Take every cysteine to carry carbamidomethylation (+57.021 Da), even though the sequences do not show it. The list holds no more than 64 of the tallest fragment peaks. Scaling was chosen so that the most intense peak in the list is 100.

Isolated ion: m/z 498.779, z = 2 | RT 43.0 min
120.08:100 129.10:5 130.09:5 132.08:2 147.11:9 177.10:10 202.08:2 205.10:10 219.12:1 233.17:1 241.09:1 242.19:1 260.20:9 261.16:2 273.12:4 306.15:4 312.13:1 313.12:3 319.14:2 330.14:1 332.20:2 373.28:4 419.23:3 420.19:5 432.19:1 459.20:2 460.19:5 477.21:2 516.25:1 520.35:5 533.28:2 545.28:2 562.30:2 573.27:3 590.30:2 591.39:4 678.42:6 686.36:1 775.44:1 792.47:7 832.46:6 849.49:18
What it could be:
- FGNSAFIIK, probability 0.99
Modified residues: none | Elemental formula: C48H73N11O12 | Species: Trichoplusia ni
Peak assignments:
120.08 100 imm F
129.10 5 y1-H2O
130.09 5 y1-NH3
132.08 2 unknown
147.11 9 y1
177.10 10 a2
202.08 2 int NS
205.10 10 b2
219.12 1 int AF
233.17 1 int FI-CO
241.09 1 unknown
242.19 1 y2-H2O
260.20 9 y2
261.16 2 int FI
273.12 4 int NSA
306.15 4 int SAF
312.13 1 unknown
313.12 3 unknown
319.14 2 b3
330.14 1 int GNSA
332.20 2 int AFI
373.28 4 y3
419.23 3 int SAFI
420.19 5 int NSAF
432.19 1 unknown
459.20 2 b5-H2O
460.19 5 b5-NH3
477.21 2 b5
516.25 1 unknown
520.35 5 y4
533.28 2 unknown
545.28 2 unknown
562.30 2 unknown
573.27 3 unknown
590.30 2 unknown
591.39 4 y5
678.42 6 y6
686.36 1 unknown
775.44 1 y7-NH3
792.47 7 y7
832.46 6 y8-NH3
849.49 18 y8

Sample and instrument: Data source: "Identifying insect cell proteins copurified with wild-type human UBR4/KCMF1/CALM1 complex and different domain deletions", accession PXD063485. The sample analysed here came from Trichoplusia ni. Conditions of this sample: strain: High Five cells; material: purified recombinant human UBR4/KCMF1/CALM1 complex with copurified insect proteins; extract: HisTrap affinity and size-exclusion purification. Digestion: trypsin. These are HCD spectra acquired on Orbitrap Exploris 480.